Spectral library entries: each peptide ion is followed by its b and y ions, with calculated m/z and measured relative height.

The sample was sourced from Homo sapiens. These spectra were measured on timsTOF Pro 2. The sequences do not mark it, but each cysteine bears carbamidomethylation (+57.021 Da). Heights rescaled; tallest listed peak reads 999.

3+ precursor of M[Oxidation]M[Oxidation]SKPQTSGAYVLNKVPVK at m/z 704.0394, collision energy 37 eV
295.078	443	b(2)
343.234	930	y(3)
368.162	680	b(6) 2+
382.110	341	b(3)
399.266	595	y(7) 2+
442.302	278	y(4)
448.800	658	y(8) 2+
490.712	440	b(9) 2+
510.205	322	b(4)
526.231	925	b(10) 2+
530.332	462	y(9) 2+
570.397	366	y(5)
594.361	548	y(11) 2+
607.763	999	b(11) 2+
657.297	402	b(12) 2+
684.440	919	y(6)
688.401	220	y(13) 2+
735.316	319	b(6)
797.524	880	y(7)
800.956	305	y(15) 2+
884.442	682	b(16) 2+
896.593	487	y(8)
908.520	523	y(17) 2+
923.396	242	b(8)
980.418	457	b(9)
982.038	363	y(18) 2+
1051.455	592	b(10)
1059.656	311	y(9)
1187.715	261	y(11)
1214.518	91	b(11)
1313.586	204	b(12)
1426.671	36	b(13)

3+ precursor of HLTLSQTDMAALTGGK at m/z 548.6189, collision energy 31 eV
352.198	999	b(3)
362.203	684	y(4)
465.282	798	b(4)
475.287	491	y(5)
546.325	642	y(6)
549.766	420	b(10) 2+
552.314	541	b(5)
617.362	546	y(7)
680.373	944	b(6)
748.402	411	y(8)
781.420	462	b(7)
863.429	319	y(9)
896.447	441	b(8)
1027.488	290	b(9)

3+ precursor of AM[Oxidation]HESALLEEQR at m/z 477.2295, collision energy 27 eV
394.219	633	y(6) 2+
432.220	527	y(3)
561.263	562	y(4)
572.213	733	b(5)
628.285	367	b(11) 2+
643.250	743	b(6)
674.347	688	y(5)
756.334	999	b(7)
869.419	582	b(8)

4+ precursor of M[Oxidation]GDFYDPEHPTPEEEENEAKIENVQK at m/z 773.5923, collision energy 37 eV
320.091	891	b(3)
429.756	628	y(7) 2+
467.159	405	b(4)
488.283	822	y(4)
586.817	611	y(10) 2+
617.325	725	y(5)
730.409	617	y(6)
745.250	480	b(6)
893.429	697	y(15) 2+
971.345	999	b(8)
1017.389	502	b(17) 2+
1061.008	588	y(18) 2+
1172.627	297	y(10)

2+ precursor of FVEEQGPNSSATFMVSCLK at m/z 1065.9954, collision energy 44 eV
420.228	915	y(3)
505.229	586	b(4)
507.260	999	y(4)
606.328	464	y(5)
633.288	451	b(5)
690.309	519	b(6)
737.368	198	y(6)
884.437	476	y(7)
901.405	215	b(8)
1056.522	341	y(9)
1230.586	316	y(11)
1247.554	405	b(12)
1525.663	565	b(14)
1626.761	160	y(15)

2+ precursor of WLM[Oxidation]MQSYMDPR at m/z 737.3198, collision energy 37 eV
272.172	999	y(2)
300.171	334	b(2)
447.206	282	b(3)
518.239	355	y(4)
681.302	394	y(5)
706.305	297	b(5)
768.334	154	y(6)
896.393	407	y(7)
1027.434	347	y(8)
1087.441	232	b(8)
1174.469	383	y(9)
1202.468	235	b(9)

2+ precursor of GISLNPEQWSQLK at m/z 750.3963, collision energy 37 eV
258.145	255	b(3)
371.229	188	b(4)
475.287	667	y(4)
485.272	487	b(5)
582.325	220	b(6)
661.367	271	y(5)
711.367	102	b(7)
789.425	370	y(6)
839.426	129	b(8)
918.468	128	y(7)
1015.521	999	y(8)
1025.505	104	b(9)
1112.537	202	b(10)
1129.564	160	y(9)
1240.596	126	b(11)
1242.648	120	y(10)
1329.680	129	y(11)
1353.680	149	b(12)

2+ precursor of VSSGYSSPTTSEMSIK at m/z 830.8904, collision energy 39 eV
331.161	817	b(4)
347.229	608	y(3)
478.269	688	y(4)
494.225	621	b(5)
581.257	471	b(6)
607.312	595	y(5)
668.289	329	b(7)
694.344	422	y(6)
795.392	293	y(7)
896.439	546	y(8)
993.492	648	y(9)
1054.469	519	b(11)
1080.524	999	y(10)
1167.556	426	y(11)
1183.511	404	b(12)
1314.552	191	b(13)
1474.673	497	y(14)
1561.705	400	y(15)

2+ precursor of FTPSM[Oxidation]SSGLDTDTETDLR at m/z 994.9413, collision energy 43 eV
288.203	510	y(2)
580.244	999	b(5)
754.308	290	b(7)
849.395	449	y(7)
924.413	413	b(9)
1065.469	275	y(9)

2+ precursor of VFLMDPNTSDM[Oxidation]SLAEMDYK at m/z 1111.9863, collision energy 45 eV
310.176	999	y(2)
491.269	461	b(4)
606.296	679	b(5)
685.286	857	y(5)
756.323	553	y(6)
1305.534	401	y(11)

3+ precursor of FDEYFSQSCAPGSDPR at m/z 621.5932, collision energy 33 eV
263.103	244	b(2)
272.172	999	y(2)
314.656	282	y(6) 2+
387.199	233	y(3)
392.145	340	b(3)
474.231	204	y(4)
531.252	457	y(5)
555.209	176	b(4)
628.305	972	y(6)
699.342	291	y(7)
702.277	444	b(5)
859.373	229	y(8)
917.368	131	b(7)
946.405	169	y(9)
1004.400	244	b(8)
1074.463	118	y(10)
1161.495	289	y(11)
1235.467	22	b(10)

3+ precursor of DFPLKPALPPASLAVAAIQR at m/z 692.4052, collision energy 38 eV
421.266	787	y(8) 2+
487.299	999	y(4)
490.284	852	b(9) 2+
558.336	699	y(5)
597.354	793	y(12) 2+
617.845	970	b(12) 2+
657.404	758	y(6)
728.441	500	y(7)
769.424	582	b(7)
841.525	735	y(8)
882.508	552	b(8)
928.557	376	y(9)
999.595	870	y(10)